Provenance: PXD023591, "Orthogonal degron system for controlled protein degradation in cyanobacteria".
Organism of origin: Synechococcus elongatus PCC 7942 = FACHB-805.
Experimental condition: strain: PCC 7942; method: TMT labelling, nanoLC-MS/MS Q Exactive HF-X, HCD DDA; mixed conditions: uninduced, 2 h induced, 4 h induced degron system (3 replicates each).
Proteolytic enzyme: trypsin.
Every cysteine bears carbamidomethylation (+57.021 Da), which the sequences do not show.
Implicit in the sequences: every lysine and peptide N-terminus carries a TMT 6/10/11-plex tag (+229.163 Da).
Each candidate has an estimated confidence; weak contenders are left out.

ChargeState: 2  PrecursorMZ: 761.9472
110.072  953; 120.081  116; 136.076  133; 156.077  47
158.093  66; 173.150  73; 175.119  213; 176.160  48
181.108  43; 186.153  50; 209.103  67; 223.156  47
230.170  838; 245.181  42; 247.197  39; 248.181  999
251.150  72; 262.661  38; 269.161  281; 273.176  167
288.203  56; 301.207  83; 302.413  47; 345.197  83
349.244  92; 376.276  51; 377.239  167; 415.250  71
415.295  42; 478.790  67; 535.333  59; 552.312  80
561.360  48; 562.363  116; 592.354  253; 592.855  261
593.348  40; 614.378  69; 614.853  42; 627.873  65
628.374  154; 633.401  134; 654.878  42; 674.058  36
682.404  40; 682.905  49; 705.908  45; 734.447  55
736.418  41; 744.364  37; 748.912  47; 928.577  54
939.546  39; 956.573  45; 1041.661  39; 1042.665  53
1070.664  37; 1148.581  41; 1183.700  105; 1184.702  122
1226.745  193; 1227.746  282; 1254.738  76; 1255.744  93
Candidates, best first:
  DRIQTLINAHL	very strong
Modifications: only the fixed ones | Elemental formula: C64[13C]4H116N19[15N]O19 | Calculated monoisotopic mass: 1521.8830 Da | Bond coverage: 6 of 10 | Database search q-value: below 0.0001 | Order taken from the database: R2-I3, Q4-L6, H10-L11
Peak annotations: 269.161 y(2)+, 345.197 b(1)+, 614.378 b(3)+, 956.573 b(6)+, 478.790 b(6)++, 535.333 b(7)++, 1183.700 b(8)+, 592.354 b(8)++, 1254.738 b(9)+, 627.873 b(9)++, 251.150 y(2)-H2O+, 939.546 b(6)-NH3+, 928.577 a(6)+, 1226.745 a(9)+, 110.072 imm. H, 230.170 intact tag, 592.855 b(8)++ isotope, 1184.702 b(8)+ isotope, 1227.746 a(9)+ isotope, 1255.744 b(9)+ isotope